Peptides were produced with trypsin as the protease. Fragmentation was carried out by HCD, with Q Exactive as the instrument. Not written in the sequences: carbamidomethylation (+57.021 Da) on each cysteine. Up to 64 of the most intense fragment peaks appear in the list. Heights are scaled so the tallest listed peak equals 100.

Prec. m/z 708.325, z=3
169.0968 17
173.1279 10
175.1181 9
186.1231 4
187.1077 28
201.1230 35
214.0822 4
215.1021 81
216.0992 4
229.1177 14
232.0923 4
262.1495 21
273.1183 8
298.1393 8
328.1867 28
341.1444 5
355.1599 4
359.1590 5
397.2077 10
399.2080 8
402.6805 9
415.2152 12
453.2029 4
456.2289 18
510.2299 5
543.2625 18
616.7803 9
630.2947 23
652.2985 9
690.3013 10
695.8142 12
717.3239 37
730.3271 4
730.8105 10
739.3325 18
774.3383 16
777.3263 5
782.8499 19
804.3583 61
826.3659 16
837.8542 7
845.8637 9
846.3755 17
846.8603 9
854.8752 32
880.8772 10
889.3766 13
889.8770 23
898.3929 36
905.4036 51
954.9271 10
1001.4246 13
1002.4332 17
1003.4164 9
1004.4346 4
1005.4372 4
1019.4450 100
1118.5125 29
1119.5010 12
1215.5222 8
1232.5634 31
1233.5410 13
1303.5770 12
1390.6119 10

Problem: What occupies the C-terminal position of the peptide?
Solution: R = arginine.

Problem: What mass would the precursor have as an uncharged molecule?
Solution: Evaluating 3 × (m/z − 1.00728) gives 2121.953 Da.

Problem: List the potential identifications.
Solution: VDLSGSSSSANVNTSSSSGHSR
Estimated probability: 0.99
Next best: nothing close

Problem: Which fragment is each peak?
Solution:
173.13  int LS-CO
175.12  y1
187.11  a2
201.12  int LS
214.08  int SGS-H2O
215.10  b2
229.12  int DL
232.09  int SGS
262.15  y2
273.12  int SAN
328.19  b3
397.21  b4-H2O
399.21  y3
402.68  y8(2+)
415.22  b4
453.20  y9(2+)
456.23  y4
510.23  y10(2+)
543.26  y5
616.78  y12(2+)
630.29  y6
652.30  y13(2+)
695.81  y14(2+)
717.32  y7
730.33  y15-H2O(2+)
730.81  y15-NH3(2+)
739.33  y15(2+)
774.34  y16-NH3(2+)
782.85  y16(2+)
804.36  y8
826.37  y17(2+)
845.86  y18-H2O(2+)
846.38  y18-NH3(2+)
854.88  y18(2+)
889.38  y19-H2O(2+)
889.88  y19-NH3(2+)
898.39  y19(2+)
905.40  y9
954.93  y20(2+)
1001.42  y10-H2O
1002.43  y10-NH3
1005.44  b11
1019.45  y10
1118.51  y11
1215.52  y12-NH3
1232.56  y12
1303.58  y13
1390.61  y14